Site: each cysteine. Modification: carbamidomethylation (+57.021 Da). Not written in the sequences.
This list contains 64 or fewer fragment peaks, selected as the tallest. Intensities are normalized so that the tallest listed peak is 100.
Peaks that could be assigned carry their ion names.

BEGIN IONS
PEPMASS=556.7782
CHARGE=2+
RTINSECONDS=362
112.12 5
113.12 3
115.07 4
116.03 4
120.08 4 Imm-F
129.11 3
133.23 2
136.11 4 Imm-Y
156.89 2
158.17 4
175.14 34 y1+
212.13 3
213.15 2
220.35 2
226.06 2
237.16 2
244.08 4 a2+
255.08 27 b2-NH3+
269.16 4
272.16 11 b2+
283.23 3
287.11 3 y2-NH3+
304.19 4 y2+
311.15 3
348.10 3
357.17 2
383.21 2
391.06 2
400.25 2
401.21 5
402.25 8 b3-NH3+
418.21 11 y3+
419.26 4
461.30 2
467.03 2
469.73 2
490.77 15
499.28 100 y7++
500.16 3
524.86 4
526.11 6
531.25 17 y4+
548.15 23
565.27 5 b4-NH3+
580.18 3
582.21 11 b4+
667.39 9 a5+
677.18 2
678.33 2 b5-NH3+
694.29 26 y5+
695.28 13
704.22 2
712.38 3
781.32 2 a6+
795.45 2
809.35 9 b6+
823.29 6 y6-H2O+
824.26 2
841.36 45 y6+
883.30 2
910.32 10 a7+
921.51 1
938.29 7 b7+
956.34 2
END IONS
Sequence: DRFYINER (prob. 99%)
Modifications: none
Chemical formula: C49H73N15O15
Theoretical neutral mass: 1111.5411 Da
Precursor error: +0.7 ppm
Intensity explained: 69%
Precursor neutral mass: 1111.542 Da
Stretches of unproven order: none

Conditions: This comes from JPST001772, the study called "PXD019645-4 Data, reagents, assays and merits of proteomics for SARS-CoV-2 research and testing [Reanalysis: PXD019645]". Proteins were digested with trypsin. The instrument in this experiment was Orbitrap Fusion Lumos. MS2 resolution: low (0.5 m/z tolerance).